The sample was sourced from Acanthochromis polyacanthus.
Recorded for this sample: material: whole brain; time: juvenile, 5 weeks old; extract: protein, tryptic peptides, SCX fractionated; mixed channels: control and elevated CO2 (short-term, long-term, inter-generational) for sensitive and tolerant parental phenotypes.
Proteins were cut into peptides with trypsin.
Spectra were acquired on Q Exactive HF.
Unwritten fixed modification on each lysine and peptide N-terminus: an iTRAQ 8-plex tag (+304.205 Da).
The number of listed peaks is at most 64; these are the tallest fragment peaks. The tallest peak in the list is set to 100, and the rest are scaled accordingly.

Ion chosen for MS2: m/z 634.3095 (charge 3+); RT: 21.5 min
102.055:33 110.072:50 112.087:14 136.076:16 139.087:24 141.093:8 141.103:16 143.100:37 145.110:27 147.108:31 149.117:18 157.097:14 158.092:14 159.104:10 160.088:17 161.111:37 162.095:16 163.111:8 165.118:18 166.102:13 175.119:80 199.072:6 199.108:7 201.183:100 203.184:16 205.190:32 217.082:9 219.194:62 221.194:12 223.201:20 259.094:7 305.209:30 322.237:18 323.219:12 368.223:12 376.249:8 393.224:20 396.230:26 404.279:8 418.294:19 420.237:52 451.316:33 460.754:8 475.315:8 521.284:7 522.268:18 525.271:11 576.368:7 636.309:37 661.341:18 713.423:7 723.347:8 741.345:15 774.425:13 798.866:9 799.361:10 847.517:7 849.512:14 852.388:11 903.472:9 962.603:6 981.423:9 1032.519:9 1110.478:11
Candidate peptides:
  DTDSEEEIREAFR, probability 0.99
PTMs: only the fixed ones; Chemical formula: C72[13C]7H125N22[15N]O31; Monoisotopic mass: 1899.9117 Da; Explained intensity: 33%; Backbone bonds with an ion: 10 of 12; Protein's organism: Acanthochromis polyacanthus; Neutral mass: 1899.907 Da; Residues whose order the peaks leave open: I8-R9, A11-F12
Marked peaks: 102.055: imm(E) | 112.087: imm(R-NH3) | 158.092: y1-NH3 | 175.119: y1 | 393.224: y3 | 396.230: y6++ | 420.237: b1 | 460.754: y7++ | 521.284: b2 | 522.268: y4 | 525.271: y8++ | 636.309: b3 | 661.341: y5-NH3 | 723.347: b4 | 741.345: y12++ | 774.425: y6-NH3 | 852.388: b5 | 903.472: y7-NH3 | 981.423: b6 | 1032.519: y8-NH3 | 1110.478: b7